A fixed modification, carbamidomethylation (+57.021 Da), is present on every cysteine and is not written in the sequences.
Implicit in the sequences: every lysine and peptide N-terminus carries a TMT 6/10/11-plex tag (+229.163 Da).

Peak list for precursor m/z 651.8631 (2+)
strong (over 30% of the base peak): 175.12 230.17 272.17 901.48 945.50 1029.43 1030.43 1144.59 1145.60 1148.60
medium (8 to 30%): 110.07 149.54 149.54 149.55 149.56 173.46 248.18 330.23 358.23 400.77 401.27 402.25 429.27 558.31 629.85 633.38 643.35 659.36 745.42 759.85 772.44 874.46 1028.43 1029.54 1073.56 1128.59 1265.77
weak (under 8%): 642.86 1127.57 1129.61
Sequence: QAETLEQVR
Match confidence: 99%
Could also be: nothing close
Mods: only the fixed ones
Molecular formula: C52[13C]4H96N15[15N]O19
Error: -2.0 ppm
Explained intensity: 42%
Bonds covered: 8 of 8
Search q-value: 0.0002
Protein match: Rab GTPase-binding effector protein 2 (RABEP2, Q9H5N1)
Neutral mass: 1301.712 Da
Assigned peaks: 175.12 is y1; 230.17 is tag ion; 330.23 is a1; 358.23 is b1; 401.27 is a2; 402.25 is y3; 429.27 is b2; 558.31 is b3; 642.86 is p-H2O^2+; 643.35 is p-NH3^2+; 659.36 is b4; 745.42 is y6; 772.44 is b5; 874.46 is y7; 901.48 is b6; 945.50 is y8; 1029.54 is b7

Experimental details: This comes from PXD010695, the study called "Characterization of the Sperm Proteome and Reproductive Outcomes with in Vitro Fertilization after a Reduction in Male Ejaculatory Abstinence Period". organism=Homo sapiens. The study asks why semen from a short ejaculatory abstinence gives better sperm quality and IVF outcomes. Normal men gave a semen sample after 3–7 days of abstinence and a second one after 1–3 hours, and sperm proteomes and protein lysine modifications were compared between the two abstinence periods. Recorded for this sample: material: sperm from semen; clinical group: normal. Peptides were generated by digestion with trypsin. Which instrument and fragmentation? Orbitrap Fusion and HCD.